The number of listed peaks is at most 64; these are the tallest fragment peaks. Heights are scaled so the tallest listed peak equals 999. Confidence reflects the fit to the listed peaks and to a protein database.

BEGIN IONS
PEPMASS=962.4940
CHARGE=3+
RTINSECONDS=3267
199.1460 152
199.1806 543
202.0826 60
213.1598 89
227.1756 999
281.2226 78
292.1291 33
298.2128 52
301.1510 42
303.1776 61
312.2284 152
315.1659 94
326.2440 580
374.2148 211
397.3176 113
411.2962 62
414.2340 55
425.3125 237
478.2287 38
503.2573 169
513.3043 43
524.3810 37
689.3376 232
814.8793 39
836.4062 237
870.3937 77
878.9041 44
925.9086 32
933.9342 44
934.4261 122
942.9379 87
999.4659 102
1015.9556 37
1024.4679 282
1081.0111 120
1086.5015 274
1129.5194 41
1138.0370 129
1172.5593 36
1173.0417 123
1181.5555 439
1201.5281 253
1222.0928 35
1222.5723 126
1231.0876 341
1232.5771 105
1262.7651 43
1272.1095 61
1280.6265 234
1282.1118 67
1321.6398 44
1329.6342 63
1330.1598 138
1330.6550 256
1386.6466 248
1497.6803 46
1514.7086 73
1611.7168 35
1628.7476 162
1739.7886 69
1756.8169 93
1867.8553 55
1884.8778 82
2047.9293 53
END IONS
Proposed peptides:
1) LLVVVSNLYQQNQGKDSYFWEAQR | secure, 99%
Molecular formula: C131H197N35O39 | Calculated monoisotopic mass: 2884.4508 Da | Precursor mass error: +3.2 ppm | Intensity explained: 95% | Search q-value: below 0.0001 | Protein: Halogenase (FRAAL4634, Q0RGW0) | Residues: 352-375 | Organism: Frankia alni | Neutral mass: 2884.460 Da | Residues whose order the peaks leave open: Q23-R24
Peaks accounted for: 199.15: internal-VV, 199.18: a2, 202.08: internal-SN, 213.16: internal-LV, 227.18: b2, 292.13: internal-YQ, 298.21: internal-VVV, 301.15: internal-VSN, 303.18: y2, 312.23: internal-LVV, 315.17: internal-SNL, 326.24: b3, 374.21: y3, 397.32: a4, 411.30: internal-LVVV, 414.23: internal-VSNL, 425.31: b4, 478.23: internal-SNLY, 503.26: y4, 524.38: b5, 689.34: y5, 814.88: y13++, 836.41: y6, 870.39: y14-NH3++, 878.90: y14++, 933.93: y15-H2O++, 934.43: y15-NH3++, 942.94: y15++, 999.47: y7, 1015.96: y16-NH3++, 1024.47: y16++, 1081.01: y17++, 1086.50: y8, 1129.52: y18-NH3++, 1138.04: y18++, 1173.04: y19-NH3++, 1181.56: y19++, 1201.53: y9, 1222.57: y20-NH3++, 1231.09: y20++, 1272.11: y21-NH3++, 1280.63: y21++, 1321.64: y22-NH3++, 1329.63: y10, 1330.16: y22++, 1330.66: y22++ 13C, 1386.65: y11, 1497.68: y12-NH3, 1514.71: y12, 1611.72: y13-NH3, 1628.75: y13, 1739.79: y14-NH3, 1756.82: y14, 1884.88: y15, 2047.93: y16

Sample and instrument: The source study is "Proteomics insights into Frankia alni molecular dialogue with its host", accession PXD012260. Material from Frankia alni ACN14a was analysed. Experimental condition: strain: ACN14a. Enzymatic digestion was performed using trypsin. MS used: Q Exactive.